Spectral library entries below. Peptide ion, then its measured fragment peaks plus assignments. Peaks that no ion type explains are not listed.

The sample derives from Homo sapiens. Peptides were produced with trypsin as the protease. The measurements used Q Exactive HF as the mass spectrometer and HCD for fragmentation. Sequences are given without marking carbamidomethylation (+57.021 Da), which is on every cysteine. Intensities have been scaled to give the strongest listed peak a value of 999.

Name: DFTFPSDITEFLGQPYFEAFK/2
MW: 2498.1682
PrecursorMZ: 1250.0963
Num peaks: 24
233.129 77 internal-PY-CO
235.107 322 a2
261.123 81 internal-PY
263.102 304 b2
282.110 80 internal-PSD-H2O
300.120 460 internal-PSD
346.138 633 b3-H2O
348.154 74 internal-FEA
364.149 340 b3
365.220 93 y3
413.201 142 internal-PSDI
493.213 73 b4-H2O
494.262 103 y4
537.236 89 internal-PYFE
608.274 103 b5
641.327 119 y5
643.298 97 internal-PSDITE
901.446 999 y7
1086.522 732 y9
1199.615 282 y10
1346.692 138 y11
1475.734 103 y12
1576.775 303 y13
1988.976 276 y17
Estimated confidence: confident, 99%

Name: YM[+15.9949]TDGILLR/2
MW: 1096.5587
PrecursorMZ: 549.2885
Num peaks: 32
86.097 236 imm(L/I)
136.076 999 imm(Y)
143.118 46 internal-GI-CO
158.093 32 y1-NH3
171.113 41 internal-GI
175.119 220 y1
199.181 14 internal-IL-CO
227.176 21 internal-IL
247.107 85 b2-CH4SO
249.089 14 internal-M[+15.9949]T
256.092 26 internal-TDG-H2O
271.176 51 y2-NH3
274.103 27 internal-TDG
284.195 20 internal-GIL
286.141 25 internal-DGI
288.203 72 y2
311.106 133 b2
348.154 30 b3-CH4SO
384.260 41 y3-NH3
385.233 38 y7-H2O^2
387.188 32 internal-TDGI
401.286 152 y3
458.750 29 y8-H2O^2
514.369 38 y4
517.287 86 prec-CH4SO^2
571.392 456 y5
686.419 207 y6
769.451 65 y7-H2O
787.467 587 y7
870.501 102 y8-CH4SO
916.487 27 y8-H2O
934.500 34 y8
Estimated confidence: confident, 99%

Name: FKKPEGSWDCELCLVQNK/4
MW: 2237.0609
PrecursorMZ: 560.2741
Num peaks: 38
159.092 235 imm(W)
215.139 271 internal-EL-CO
227.102 152 internal-PE
228.135 199 internal-VQ
243.109 118 internal-QN
243.134 303 internal-EL
244.130 154 y2-NH3
246.127 500 internal-LC-CO
261.156 544 y2
274.122 482 internal-LC
276.065 91 internal-DC
276.170 315 b2
284.123 84 internal-PEG
290.080 200 internal-CE
302.113 94 internal-WD
371.203 446 y3-H2O
372.187 644 y3-NH3
387.205 87 internal-LCL
389.215 376 y3
404.264 95 b3
480.751 83 b8^2
488.283 798 y4
501.248 87 internal-CLVQ
529.255 88 b9-H2O^2
538.263 446 b9^2
601.367 680 y5
609.271 114 b10-H2O^2
618.279 321 b10^2
672.259 233 internal-PEGSWD
674.290 89 b11-NH3^2
682.800 482 b11^2
739.345 89 b12^2
739.847 112 b12^2 isotope
744.373 177 y6-NH3
761.397 999 y6
874.490 205 y7
1075.524 179 b9
1235.553 85 b10
Estimated confidence: confident, 99%

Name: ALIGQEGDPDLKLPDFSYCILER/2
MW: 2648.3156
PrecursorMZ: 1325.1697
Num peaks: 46
185.128 72 b2
186.088 48 internal-GQ
213.087 65 internal-DP
242.187 18 internal-LK
298.213 46 b3
299.171 58 internal-IGQ
315.131 51 internal-GQE
326.171 65 internal-PDL
355.232 18 b4
417.249 32 y3
430.159 47 internal-QEGD
454.269 73 internal-PDLK
483.296 37 b5
530.329 18 y4
567.354 94 internal-PDLKL
595.315 30 b6-NH3
612.336 73 b6
690.366 32 y5
766.380 29 b8-H2O
784.383 238 b8
853.426 43 y6
933.480 130 y15^2
940.457 103 y7
996.461 88 b10
1019.503 39 y17^2
1087.522 363 y8
1109.539 60 b11
1176.568 55 y20^2
1177.069 98 y20^2 isotope
1202.559 48 y9
1233.122 39 y21^2
1237.648 52 b12
1282.594 30 y10-NH3
1299.603 999 y10
1316.661 63 prec-NH3^2
1332.719 45 b13-H2O
1350.719 172 b13
1412.684 370 y11
1540.786 185 y12
1562.813 67 b15
1653.880 216 y13
1847.964 31 y15-H2O
1848.947 39 y15-NH3
1865.952 485 y15
1980.980 34 y16
2038.007 52 y17
Estimated confidence: confident, 99%

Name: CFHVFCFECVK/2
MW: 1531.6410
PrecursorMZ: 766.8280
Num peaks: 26
110.072 999 imm(H)
120.081 842 imm(F)
129.102 847 y1-H2O
130.086 264 y1-NH3
133.043 272 a1
147.112 286 y1
209.140 214 internal-HV-CO
237.134 147 internal-HV
246.182 51 y2
280.111 241 a2
308.106 99 b2
406.213 225 y3
427.156 120 b3-H2O
437.150 93 internal-CFE
445.165 656 b3
516.240 98 a4
535.257 128 y4
544.231 183 b4
613.278 188 y9^2
682.328 56 y5
691.302 55 b5
842.352 149 y6
851.338 58 b6
989.418 449 y7
1088.489 210 y8
1225.536 109 y9
Estimated confidence: confident, 99%